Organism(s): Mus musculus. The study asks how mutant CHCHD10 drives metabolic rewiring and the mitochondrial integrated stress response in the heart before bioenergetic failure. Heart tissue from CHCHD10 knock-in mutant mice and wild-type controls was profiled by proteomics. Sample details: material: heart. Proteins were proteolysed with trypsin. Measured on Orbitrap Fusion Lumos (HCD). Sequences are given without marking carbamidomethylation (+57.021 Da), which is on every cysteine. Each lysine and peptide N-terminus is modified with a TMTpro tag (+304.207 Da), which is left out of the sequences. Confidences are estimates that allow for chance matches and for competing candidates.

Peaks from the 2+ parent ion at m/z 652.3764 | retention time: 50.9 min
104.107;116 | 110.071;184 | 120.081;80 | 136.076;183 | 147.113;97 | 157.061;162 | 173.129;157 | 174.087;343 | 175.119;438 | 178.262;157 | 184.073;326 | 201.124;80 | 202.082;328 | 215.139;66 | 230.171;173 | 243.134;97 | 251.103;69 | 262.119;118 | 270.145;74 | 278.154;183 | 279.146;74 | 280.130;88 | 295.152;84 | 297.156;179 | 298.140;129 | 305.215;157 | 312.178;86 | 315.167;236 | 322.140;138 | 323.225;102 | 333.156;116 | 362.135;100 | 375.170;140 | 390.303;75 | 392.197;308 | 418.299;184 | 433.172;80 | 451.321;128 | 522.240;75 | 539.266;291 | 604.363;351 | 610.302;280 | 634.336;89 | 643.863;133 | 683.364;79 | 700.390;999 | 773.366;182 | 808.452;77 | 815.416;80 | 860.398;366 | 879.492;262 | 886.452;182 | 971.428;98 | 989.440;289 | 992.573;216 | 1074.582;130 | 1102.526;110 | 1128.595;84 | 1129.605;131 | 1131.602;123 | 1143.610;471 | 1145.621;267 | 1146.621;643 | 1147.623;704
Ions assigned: 175.12 [y1 +R] | 312.18 [y2 +H] | 700.39 [y6] | 815.42 [y7 +D] | 886.45 [y8 +A] | 418.30 [b1 +L] | 604.36 [b3 +AD] | 808.45 [b5 +FG] | 879.49 [b6 +A] | 992.57 [b7 +L] | 295.15 [y2-17] | 683.36 [y6-17] | 390.30 [a1] | 643.86 [parent-17(2+)] | 110.07 [immonium H] | 120.08 [immonium F] | 305.22 [intact tag]
Call: LADFGALHR [very strong, 99%]
Elemental formula: C53[13C]7H95N15[15N]2O15
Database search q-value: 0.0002
Observed mass: 1302.738 Da
Order taken from the database: F4-G5